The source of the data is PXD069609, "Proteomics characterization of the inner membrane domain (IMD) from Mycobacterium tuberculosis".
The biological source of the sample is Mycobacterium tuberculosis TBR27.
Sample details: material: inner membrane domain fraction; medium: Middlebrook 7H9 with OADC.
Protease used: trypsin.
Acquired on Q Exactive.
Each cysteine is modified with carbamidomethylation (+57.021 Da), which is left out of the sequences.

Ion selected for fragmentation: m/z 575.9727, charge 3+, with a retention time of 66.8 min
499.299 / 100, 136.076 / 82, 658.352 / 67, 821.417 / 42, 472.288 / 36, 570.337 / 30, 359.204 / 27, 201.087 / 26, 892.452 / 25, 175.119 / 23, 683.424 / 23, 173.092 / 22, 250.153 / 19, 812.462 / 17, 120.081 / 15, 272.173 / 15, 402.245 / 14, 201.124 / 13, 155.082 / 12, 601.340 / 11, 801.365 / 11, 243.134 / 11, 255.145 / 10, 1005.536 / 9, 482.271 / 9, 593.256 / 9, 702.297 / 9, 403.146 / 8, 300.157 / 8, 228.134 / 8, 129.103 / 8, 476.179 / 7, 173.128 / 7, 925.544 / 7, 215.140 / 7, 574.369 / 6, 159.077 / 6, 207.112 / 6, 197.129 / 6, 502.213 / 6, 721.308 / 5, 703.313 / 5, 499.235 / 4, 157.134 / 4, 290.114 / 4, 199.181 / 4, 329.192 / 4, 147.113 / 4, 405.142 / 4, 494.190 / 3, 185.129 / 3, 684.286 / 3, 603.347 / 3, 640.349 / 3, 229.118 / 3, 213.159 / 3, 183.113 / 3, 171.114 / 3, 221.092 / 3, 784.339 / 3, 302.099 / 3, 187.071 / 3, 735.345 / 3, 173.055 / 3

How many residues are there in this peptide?
Number of residues: 17.

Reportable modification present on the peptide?
No, none.

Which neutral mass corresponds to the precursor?
The value is 1724.896 Da, the product of (m/z − 1.00728) and 3.

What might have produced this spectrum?
AEVTDADVLELAPGLGR - almost certain, 99%

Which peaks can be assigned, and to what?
[(173.092, "a2"), (175.119, "y1"), (201.087, "b2"), (228.134, "internal GLG"), (250.153, "y5^2"), (300.157, "b3"), (302.099, "internal DAD"), (402.245, "y4"), (403.146, "internal TDAD"), (482.271, "y5-17"), (499.299, "y5"), (570.337, "y6"), (683.424, "y7"), (684.286, "b7-18"), (702.297, "b7"), (801.365, "b8"), (812.462, "y8"), (925.544, "y9")]

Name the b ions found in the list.
b2, b3, b7 and b8.

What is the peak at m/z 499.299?
Ion: y5. m/z: 499.299. Corresponds to the last 5 residues (PGLGR), charge 1+.

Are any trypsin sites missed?
None.